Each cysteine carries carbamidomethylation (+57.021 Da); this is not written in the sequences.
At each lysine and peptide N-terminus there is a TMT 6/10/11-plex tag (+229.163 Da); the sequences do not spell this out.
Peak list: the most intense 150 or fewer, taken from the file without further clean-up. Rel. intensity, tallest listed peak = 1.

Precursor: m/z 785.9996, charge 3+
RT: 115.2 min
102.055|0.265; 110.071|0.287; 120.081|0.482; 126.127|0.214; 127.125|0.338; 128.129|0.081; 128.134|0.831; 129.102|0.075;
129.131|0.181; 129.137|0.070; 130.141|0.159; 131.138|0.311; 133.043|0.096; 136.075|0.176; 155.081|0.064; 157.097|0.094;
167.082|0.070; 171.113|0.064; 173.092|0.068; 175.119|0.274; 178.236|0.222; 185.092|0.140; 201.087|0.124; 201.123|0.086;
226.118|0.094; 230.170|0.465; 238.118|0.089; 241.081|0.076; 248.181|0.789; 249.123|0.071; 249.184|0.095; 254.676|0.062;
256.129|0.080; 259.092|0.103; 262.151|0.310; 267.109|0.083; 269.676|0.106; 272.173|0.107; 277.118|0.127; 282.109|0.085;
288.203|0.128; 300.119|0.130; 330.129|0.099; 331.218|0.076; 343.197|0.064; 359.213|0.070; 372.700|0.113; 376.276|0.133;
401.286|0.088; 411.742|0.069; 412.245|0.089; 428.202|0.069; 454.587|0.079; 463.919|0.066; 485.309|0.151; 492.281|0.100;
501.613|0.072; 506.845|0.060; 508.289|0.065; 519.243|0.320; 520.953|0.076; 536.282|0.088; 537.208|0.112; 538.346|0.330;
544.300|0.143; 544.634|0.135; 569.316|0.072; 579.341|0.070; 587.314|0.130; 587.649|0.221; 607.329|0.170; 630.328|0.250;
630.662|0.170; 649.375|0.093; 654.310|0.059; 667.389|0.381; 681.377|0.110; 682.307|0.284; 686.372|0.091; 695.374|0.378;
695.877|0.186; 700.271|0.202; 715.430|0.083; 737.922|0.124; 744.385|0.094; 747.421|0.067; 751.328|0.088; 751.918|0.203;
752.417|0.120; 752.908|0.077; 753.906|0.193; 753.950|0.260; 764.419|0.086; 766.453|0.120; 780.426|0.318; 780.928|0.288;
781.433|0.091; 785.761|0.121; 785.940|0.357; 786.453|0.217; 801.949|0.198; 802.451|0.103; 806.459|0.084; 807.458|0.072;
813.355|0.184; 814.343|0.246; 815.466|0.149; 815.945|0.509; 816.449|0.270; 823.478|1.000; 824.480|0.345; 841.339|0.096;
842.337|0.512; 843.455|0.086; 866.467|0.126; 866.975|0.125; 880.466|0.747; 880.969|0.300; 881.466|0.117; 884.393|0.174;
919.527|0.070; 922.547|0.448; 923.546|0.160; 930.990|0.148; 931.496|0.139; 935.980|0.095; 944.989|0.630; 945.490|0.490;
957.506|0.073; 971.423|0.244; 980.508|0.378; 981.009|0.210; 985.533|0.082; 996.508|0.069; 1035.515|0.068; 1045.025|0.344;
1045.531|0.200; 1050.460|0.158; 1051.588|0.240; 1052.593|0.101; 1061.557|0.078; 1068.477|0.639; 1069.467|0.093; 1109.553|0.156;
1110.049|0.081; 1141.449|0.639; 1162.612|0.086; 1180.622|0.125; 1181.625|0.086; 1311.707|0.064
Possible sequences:
  ECYCPSDFPSALYCDSR (99%)
PTMs: only the fixed ones
Theoretical neutral mass: 2354.9809 Da
Error: -1.7 ppm
Explained intensity: 31%
Backbone bonds with an ion: 13 of 16
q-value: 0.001
Organism: Felis catus
Neutral mass: 2354.977 Da
Labelled peaks: 175.12 -> y1 | 262.15 -> y2 | 537.21 -> y4 | 700.27 -> y5 | 813.36 -> y6 | 884.39 -> y7 | 971.42 -> y8 | 1068.48 -> y9 | 359.21 -> b1 | 519.24 -> b2 | 682.31 -> b3 | 842.34 -> b4 | 1141.45 -> b7 | 1050.46 -> y9-H2O | 331.22 -> a1 | 654.31 -> a3 | 814.34 -> a4 | 238.12 -> int(PSA-H2O) | 256.13 -> int(PSA) | 282.11 -> int(PSD-H2O) | 300.12 -> int(PSD) | 102.06 -> E immonium | 120.08 -> F immonium | 133.04 -> C(cam) immonium | 136.08 -> Y immonium | 230.17 -> cleaved tag | 126.13 -> reporter ion | 127.13 -> reporter ion | 128.13 -> reporter ion | 128.13 -> reporter ion | 129.13 -> reporter ion | 129.14 -> reporter ion | 130.14 -> reporter ion | 131.14 -> reporter ion

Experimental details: Sample: Felis catus. Conditions of this sample: material: kidney medulla. Protease used: trypsin. The measurements were made on Orbitrap Fusion Lumos.